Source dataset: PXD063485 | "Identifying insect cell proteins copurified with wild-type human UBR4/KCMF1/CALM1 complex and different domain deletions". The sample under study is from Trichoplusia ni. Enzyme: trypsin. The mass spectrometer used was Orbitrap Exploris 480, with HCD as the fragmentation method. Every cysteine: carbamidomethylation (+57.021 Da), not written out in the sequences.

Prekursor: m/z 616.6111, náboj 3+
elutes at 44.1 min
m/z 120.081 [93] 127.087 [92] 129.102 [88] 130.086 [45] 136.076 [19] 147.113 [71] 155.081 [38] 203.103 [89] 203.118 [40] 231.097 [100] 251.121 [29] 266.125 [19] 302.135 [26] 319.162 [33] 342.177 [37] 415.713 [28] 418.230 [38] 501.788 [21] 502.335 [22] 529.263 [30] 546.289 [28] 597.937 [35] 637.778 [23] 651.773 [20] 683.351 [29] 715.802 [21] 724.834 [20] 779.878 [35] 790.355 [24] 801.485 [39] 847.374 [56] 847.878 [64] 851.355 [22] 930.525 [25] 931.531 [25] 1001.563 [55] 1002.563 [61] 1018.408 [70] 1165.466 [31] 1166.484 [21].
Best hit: GPNMMRESDFHQVGDK, 99%
PTMs: none | Elemental formula: C76H118N24O26S2 | Calculated monoisotopic mass: 1846.8091 Da | Precursor mass error: +1.3 ppm | Matched intensity: 60% | Bond coverage: 9 of 15 | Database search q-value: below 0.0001 | Protein match: THO complex subunit 2 (LOC113508377, A0A7E5X1X0) | Protein positions: 1174-1189 | Species: Trichoplusia ni | Precursor neutral mass: 1846.811 Da | Stretches of unproven order: G1-P2, M5-D9, G14-D15
Matched peaks: immonium F (120.08), a(2) (127.09), y(1)-H2O (129.10), y(1)-NH3 (130.09), y(1) (147.11), b(2) (155.08), internal HQ (266.13), y(3)-NH3 (302.14), y(3) (319.16), y(6)^2 (342.18), y(7)^2 (415.71), y(4) (418.23), y(5)-NH3 (529.26), y(5) (546.29), b(11)^2 (651.77), y(6) (683.35), b(12)^2 (715.80), y(12)^2 (724.83), y(13)^2 (790.36), y(14)^2 (847.37), y(14)^2 iso1 (847.88), b(15)^2 (851.36), b(9) (1018.41)